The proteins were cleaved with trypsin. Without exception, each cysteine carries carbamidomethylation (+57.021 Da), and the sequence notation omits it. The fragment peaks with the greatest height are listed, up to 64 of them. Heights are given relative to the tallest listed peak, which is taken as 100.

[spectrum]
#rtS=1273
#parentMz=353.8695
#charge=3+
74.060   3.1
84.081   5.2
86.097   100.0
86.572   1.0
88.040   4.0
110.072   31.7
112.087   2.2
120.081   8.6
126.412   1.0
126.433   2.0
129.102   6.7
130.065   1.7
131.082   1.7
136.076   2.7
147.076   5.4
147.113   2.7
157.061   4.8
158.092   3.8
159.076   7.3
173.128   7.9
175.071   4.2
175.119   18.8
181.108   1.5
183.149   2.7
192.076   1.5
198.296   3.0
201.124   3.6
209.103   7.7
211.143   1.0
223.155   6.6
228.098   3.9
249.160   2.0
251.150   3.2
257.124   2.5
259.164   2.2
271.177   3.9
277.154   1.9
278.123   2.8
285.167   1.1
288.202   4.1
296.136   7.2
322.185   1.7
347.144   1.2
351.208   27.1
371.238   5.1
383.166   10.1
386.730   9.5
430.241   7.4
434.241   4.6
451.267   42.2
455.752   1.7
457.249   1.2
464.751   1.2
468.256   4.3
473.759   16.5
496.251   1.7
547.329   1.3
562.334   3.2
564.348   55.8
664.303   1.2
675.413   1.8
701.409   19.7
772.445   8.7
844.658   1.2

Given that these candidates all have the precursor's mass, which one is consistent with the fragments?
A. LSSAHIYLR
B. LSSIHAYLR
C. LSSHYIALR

(A)

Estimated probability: 99%
Peaks accounted for: 86.097 L/I immonium, 564.348 y(4), 451.267 y(3), 110.072 H immonium, 351.208 y(5)++, 701.409 y(5), 175.119 y(1), 473.759 y(8)++, 383.166 internal SSAH, 386.730 y(6)++, 772.445 y(6), 173.128 a(2), 209.103 internal AH, 430.241 y(7)++, 159.076 internal SA, 296.136 internal SAH, 223.155 internal HI-CO, 147.076 internal SS-CO, 157.061 internal SS-H2O, 434.241 y(3)-NH3, 468.256 a(5), 175.071 internal SS, 288.202 y(2), 271.177 y(2)-NH3, 158.092 y(1)-NH3, 201.124 b(2), 251.150 internal HI, 278.123 internal SAH-H2O, 136.076 Y immonium, 112.087 R-NH3 immonium, 249.160 internal IY-CO, 277.154 internal IY, 131.082 internal SA-CO, 322.185 internal AHI, 496.251 b(5), 181.108 internal AH-CO, 547.329 y(4)-NH3, 464.751 y(8)-H2O++